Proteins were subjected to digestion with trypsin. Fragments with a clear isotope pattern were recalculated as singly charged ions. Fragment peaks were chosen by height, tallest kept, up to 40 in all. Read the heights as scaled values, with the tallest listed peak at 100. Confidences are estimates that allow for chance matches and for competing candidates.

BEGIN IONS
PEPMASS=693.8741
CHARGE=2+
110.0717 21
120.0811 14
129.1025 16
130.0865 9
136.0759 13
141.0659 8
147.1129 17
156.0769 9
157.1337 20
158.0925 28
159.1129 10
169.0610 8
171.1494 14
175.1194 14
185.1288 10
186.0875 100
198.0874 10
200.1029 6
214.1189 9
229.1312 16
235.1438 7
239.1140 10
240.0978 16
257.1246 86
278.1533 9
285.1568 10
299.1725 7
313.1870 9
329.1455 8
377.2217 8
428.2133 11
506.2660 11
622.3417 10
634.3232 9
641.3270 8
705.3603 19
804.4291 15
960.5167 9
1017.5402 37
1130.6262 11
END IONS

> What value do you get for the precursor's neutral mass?
Mass (neutral) 1385.734 Da, computed as (m/z − 1.00728) × 2.

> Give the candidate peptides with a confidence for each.
NAAIGGVVAQEVMK
How sure: 99%
Lower-ranked matches: none found

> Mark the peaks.
y1 147.1129, y2 278.1533, y3 377.2217, y4 506.2660, y5 634.3232, y6 705.3603, y7 804.4291, y9 960.5167, y10 1017.5402, y11 1130.6262, b2 186.0875, b3 257.1246, y1-18 129.1025, y1-17 130.0865, b2-17 169.0610, b3-18 239.1140, b3-17 240.0978, a2 158.0925, a3 229.1312, internal AI-28 157.1337, internal AI 185.1288, internal AQ 200.1029, internal GGV 214.1189, internal VAQ 299.1725, internal AAIG 313.1870, internal AQE 329.1455, internal VAQE 428.2133

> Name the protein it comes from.
E1 ubiquitin-activating enzyme (LOC118269427, A0A2H1X2R9, Spodoptera frugiperda), residues 388 to 401.